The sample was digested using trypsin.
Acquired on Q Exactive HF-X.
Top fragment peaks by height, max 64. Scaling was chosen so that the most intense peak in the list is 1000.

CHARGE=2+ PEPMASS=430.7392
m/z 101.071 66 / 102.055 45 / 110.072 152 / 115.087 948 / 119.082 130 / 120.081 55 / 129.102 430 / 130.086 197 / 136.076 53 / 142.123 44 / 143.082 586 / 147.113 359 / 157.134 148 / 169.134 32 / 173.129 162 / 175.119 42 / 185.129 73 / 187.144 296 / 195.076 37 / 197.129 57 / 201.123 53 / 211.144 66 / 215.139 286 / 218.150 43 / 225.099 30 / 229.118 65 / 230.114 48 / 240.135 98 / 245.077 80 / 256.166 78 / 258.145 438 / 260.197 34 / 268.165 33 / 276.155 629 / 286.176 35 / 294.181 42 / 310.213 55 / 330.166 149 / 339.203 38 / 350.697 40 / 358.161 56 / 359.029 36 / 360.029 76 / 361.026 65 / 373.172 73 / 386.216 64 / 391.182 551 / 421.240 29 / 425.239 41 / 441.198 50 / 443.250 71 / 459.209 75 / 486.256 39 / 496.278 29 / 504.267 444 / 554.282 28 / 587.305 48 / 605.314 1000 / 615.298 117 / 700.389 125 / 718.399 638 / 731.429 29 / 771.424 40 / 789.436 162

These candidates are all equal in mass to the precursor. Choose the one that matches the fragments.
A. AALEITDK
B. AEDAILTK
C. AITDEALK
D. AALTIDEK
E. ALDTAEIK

D, AALTIDEK.

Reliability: 99%
What each peak is: 102.06 -> E immonium; 115.09 -> a2; 129.10 -> y1-H2O; 130.09 -> y1-NH3; 143.08 -> b2; 147.11 -> y1; 157.13 -> int. AL-CO; 185.13 -> int. AL; 187.14 -> int. LT-CO; 197.13 -> int. LT-H2O; 201.12 -> int. ID-CO; 215.14 -> int. LT; 229.12 -> int. ID; 245.08 -> int. DE; 256.17 -> b3; 258.15 -> y2-H2O; 268.17 -> int. ALT-H2O; 276.16 -> y2; 286.18 -> int. ALT; 330.17 -> int. TID; 339.20 -> b4-H2O; 350.70 -> y6-H2O^2+; 358.16 -> int. IDE; 373.17 -> y3-H2O; 386.22 -> y7-H2O^2+; 391.18 -> y3; 443.25 -> int. LTID; 459.21 -> int. TIDE; 486.26 -> y4-H2O; 504.27 -> y4; 587.31 -> y5-H2O; 605.31 -> y5; 700.39 -> y6-H2O; 718.40 -> y6; 771.42 -> y7-H2O; 789.44 -> y7